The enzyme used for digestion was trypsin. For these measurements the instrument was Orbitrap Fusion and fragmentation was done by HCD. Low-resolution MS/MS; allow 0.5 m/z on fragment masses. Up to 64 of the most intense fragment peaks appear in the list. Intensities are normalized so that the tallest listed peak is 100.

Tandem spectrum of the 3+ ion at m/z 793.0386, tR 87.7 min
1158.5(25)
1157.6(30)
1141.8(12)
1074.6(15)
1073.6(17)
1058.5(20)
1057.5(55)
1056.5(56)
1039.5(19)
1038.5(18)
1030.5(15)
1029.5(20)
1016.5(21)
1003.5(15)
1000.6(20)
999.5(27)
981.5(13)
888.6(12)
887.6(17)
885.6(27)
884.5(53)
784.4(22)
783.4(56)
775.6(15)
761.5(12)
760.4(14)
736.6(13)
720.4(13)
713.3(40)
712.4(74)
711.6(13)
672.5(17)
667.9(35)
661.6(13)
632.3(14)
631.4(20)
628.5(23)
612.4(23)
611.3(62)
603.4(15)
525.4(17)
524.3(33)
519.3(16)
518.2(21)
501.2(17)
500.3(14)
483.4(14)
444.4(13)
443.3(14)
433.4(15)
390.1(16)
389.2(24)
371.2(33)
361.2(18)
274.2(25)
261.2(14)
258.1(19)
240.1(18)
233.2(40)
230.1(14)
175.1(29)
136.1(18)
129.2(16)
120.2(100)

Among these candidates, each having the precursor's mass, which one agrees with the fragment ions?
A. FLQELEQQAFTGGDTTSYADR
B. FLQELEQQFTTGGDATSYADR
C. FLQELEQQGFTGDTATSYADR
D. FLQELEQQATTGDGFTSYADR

Result: C, FLQELEQQGFTGDTATSYADR. b and y ions matched: 12 for A, 13 for B, 19 for C and 12 for D.

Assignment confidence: 99%
What each peak is:
175.1 y1
361.2 y3
524.3 y4
611.3 y5
712.4 y6
783.4 y7
884.5 y8
1056.5 y10
1157.6 y11
261.2 b2
389.2 b3
518.2 b4
631.4 b5
760.4 b6
1016.5 b8
1073.6 b9
661.6 b11^2
1038.5 y10-H2O
672.5 y13-H2O^2
371.2 b3-H2O
233.2 a2
603.4 a5
500.3 b4-H2O or y9^2
999.5 y9 or b8-NH3
120.2 immonium F
136.1 immonium Y
612.4 y5 iso1
713.3 y6 iso1
784.4 y7 iso1
885.6 y8 iso1
1074.6 b9 iso1
1158.5 y11 iso1